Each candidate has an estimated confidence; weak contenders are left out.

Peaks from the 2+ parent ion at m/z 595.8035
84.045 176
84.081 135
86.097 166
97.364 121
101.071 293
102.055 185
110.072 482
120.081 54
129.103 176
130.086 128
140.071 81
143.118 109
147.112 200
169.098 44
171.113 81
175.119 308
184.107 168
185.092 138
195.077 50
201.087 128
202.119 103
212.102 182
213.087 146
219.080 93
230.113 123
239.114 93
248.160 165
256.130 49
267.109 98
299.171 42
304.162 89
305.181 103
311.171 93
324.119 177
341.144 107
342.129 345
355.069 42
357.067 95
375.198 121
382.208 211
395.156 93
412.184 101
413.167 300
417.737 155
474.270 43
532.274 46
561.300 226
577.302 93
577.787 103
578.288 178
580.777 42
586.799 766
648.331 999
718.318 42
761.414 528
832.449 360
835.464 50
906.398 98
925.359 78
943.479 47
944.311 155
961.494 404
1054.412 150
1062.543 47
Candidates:
* QTEALSSVAER	almost certain
PTMs: none
Formula: C48H83N15O20
Monoisotopic mass: 1189.5939 Da
Precursor error: -1.2 ppm
Bond coverage: 10 of 10
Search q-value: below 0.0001
Source protein: Metal-dependent carboxypeptidase (Pden_3700, A1B8C3)
Location: 13-23
Protein's organism: Paracoccus denitrificans
Precursor neutral mass: 1189.592 Da
Stretches of unproven order: none
Assigned peaks: {"imm. E-H2O": 84.05, "imm. L/I": 86.10, "a1": 101.07, "imm. E": 102.06, "internal VA-CO": 143.12, "internal VA": 171.11, "y1": 175.12, "internal EA": 201.09, "a2": 202.12, "b2-H2O": 212.10, "b2-NH3": 213.09, "b2": 230.11, "y2": 304.16, "b3-H2O": 341.14, "b3-NH3": 342.13, "y3": 375.20, "b4-H2O": 412.18, "b4-NH3": 413.17, "y4": 474.27, "y5": 561.30, "precursor-H2O^2": 586.80, "y6": 648.33, "y7": 761.41, "y8": 832.45, "y9-H2O": 943.48, "y9": 961.49, "y10": 1062.54}

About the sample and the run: Taxon: Paracoccus denitrificans SD1. Recorded for this sample: material: cells. The proteins underwent trypsin digestion. Fragmentation: HCD; instrument: Orbitrap Exploris 480.